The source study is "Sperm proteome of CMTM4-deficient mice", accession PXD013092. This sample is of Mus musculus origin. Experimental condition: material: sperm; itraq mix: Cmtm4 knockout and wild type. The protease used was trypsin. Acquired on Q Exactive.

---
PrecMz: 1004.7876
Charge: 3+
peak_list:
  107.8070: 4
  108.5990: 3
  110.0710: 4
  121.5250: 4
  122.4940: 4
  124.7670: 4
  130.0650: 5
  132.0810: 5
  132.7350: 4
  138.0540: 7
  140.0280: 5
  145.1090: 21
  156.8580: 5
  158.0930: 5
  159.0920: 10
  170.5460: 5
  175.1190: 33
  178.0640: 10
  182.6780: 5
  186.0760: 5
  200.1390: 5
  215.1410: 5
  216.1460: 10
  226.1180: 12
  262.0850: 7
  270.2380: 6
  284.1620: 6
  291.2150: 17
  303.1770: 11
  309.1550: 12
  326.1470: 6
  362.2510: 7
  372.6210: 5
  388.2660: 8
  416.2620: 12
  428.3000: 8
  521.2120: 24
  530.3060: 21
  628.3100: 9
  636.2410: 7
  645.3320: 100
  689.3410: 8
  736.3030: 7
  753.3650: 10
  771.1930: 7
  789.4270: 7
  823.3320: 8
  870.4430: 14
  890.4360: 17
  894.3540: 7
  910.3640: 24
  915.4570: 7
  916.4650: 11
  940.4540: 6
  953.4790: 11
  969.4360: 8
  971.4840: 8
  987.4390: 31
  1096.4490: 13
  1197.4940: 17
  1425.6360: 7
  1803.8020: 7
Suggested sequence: [+144.1021]-ASLNDPQTVTC[+57.0215]QENLTWSSTNGC[+57.0215]ER (confidence 0.99)
Mods: an iTRAQ 4-plex tag on the N-terminus, carbamidomethylation on C11 and carbamidomethylation on C23
Theoretical neutral mass: 3011.3471 Da
Precursor mass error: -2.0 ppm
Explained intensity: 57%
Bond coverage: 14 of 24
Protein match: Zona pellucida sperm-binding protein 3 receptor (Zp3r, Q60736)
Species: Mus musculus
Measured neutral mass: 3011.341 Da
Peak annotations: {"tag ion": 145.11, "y1-NH3": 158.09, "imm W": 159.09, "y1": 175.12, "b1": 216.15, "PQ internal": 226.12, "TC[+57.0215] internal": 262.09, "b2": 303.18, "a3": 388.27, "b3": 416.26, "y4": 521.21, "b4": 530.31, "b5-NH3": 628.31, "b5": 645.33, "y6": 736.30, "y7": 823.33, "b7": 870.44, "y8": 910.36, "b8-H2O": 953.48, "b8": 971.48, "y9": 1096.45, "y10": 1197.49}